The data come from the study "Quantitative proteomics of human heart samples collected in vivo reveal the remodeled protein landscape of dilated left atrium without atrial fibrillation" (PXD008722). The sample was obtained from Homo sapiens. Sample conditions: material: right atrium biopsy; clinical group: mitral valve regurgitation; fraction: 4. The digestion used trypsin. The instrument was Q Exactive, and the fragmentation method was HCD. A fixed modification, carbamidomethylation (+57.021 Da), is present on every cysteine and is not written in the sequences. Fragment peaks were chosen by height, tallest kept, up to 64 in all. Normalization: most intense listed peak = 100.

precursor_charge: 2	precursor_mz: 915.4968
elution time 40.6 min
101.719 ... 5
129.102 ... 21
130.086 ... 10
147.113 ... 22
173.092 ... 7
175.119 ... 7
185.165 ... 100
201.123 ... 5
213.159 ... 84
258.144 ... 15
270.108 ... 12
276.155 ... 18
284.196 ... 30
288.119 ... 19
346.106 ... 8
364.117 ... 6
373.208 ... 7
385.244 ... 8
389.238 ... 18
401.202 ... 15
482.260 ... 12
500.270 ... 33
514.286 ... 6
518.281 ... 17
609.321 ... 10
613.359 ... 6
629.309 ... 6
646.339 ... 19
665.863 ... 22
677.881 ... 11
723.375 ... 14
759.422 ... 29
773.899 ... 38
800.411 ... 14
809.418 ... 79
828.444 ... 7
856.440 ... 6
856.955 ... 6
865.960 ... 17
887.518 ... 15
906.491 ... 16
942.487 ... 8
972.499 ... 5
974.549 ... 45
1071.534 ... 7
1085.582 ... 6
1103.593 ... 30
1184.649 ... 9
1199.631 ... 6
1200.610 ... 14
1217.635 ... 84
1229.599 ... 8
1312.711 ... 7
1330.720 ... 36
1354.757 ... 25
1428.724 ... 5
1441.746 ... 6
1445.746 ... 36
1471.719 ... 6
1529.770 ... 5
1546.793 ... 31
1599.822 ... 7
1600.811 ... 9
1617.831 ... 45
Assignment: VIATDINESKLQELEK (prob. 99%)
Modifications: none | Monoisotopic mass: 1828.9782 Da | Precursor error: +0.5 ppm | Share of listed intensity explained: 91% | Bond coverage: 15 of 15 | From protein: Dehydrogenase/reductase SDR family member 6 (BDH2, Q9BUT1) | Organism: Homo sapiens | Measured neutral mass: 1828.979 Da | Order taken from the database: none
Matched peaks: 185.17 [a(2)], 1217.64 [y(10)], 213.16 [b(2)], 809.42 [y(14) 2+], 1617.83 [y(14)], 974.55 [y(8)], 773.90 [y(13) 2+], 1330.72 [y(11)], 1445.75 [y(12)], 500.27 [b(5)], 1546.79 [y(13)], 284.20 [b(3)], 1103.59 [y(9)], 759.42 [y(6)], 147.11 [y(1)], 665.86 [y(11) 2+], 129.10 [y(1)-H2O], 288.12 [internal ATD], 646.34 [y(5)], 389.24 [y(3)], 276.16 [y(2)], 865.96 [y(15) 2+], 518.28 [y(4)], 906.49 [precursor-H2O 2+], 258.14 [y(2)-H2O], 401.20 [internal IATD], 887.52 [y(7)], 1200.61 [y(10)-NH3], 800.41 [y(14)-H2O 2+], 723.38 [y(12) 2+], 482.26 [b(5)-H2O], 270.11 [internal ATD-H2O], 130.09 [y(1)-NH3], 609.32 [y(10) 2+], 1184.65 [b(11)], 1600.81 [y(14)-NH3], 385.24 [b(4)], 1312.71 [b(12)], 828.44 [a(8)], 173.09 [internal AT], 1599.82 [y(14)-H2O], 856.44 [b(8)], 1199.63 [y(10)-H2O], 1441.75 [b(13)], 613.36 [b(6)], 856.96 [y(15)-H2O 2+], 1085.58 [y(9)-H2O], 629.31 [y(5)-NH3], 1529.77 [y(13)-NH3], 1428.72 [y(12)-NH3]